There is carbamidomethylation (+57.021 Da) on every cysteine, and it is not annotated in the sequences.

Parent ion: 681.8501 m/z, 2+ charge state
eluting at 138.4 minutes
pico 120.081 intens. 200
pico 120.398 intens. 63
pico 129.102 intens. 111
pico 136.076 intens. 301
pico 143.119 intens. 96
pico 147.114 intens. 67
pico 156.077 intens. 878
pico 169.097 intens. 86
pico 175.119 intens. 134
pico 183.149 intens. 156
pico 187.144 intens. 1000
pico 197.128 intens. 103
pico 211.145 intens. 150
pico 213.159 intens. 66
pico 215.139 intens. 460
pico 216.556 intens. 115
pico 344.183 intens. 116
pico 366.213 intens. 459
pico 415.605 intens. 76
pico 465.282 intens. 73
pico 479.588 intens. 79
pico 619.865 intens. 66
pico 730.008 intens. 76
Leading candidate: TLEIDYYVPIH
Est. probability: 99%
Competing matches: none
Modifications: none; Chemical formula: C65H95N13O19; Theoretical neutral mass: 1361.6867 Da; Cleavages seen: 5 of 10; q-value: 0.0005; Source protein: AraC-family transcriptional regulator (PMI1178, B4EVW5); Protein positions: 294-304; Precursor neutral mass: 1361.686 Da; Order taken from the database: T1-L2, I4-Y7, P9-I10
Fragment annotation:
pico 120.081 intens. 200 (?)
pico 120.398 intens. 63 (?)
pico 129.102 intens. 111 (?)
pico 136.076 intens. 301 (imm. Y)
pico 143.119 intens. 96 (?)
pico 147.114 intens. 67 (?)
pico 156.077 intens. 878 (y1+)
pico 169.097 intens. 86 (?)
pico 175.119 intens. 134 (?)
pico 183.149 intens. 156 (internal-PI-CO)
pico 187.144 intens. 1000 (a2+)
pico 197.128 intens. 103 (b2-H2O+)
pico 211.145 intens. 150 (internal-PI)
pico 213.159 intens. 66 (?)
pico 215.139 intens. 460 (b2+)
pico 216.556 intens. 115 (?)
pico 344.183 intens. 116 (b3+)
pico 366.213 intens. 459 (y3+)
pico 415.605 intens. 76 (?)
pico 465.282 intens. 73 (y4+)
pico 479.588 intens. 79 (?)
pico 619.865 intens. 66 (?)
pico 730.008 intens. 76 (?)

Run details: Organisms in this study: Candida albicans and Proteus mirabilis HI4320. Conditions of this sample: strain: HI4320; medium: KBM cell culture medium; treatment: none (unconditioned medium); time: 5 h. Digest: trypsin. Measured on Q Exactive HF.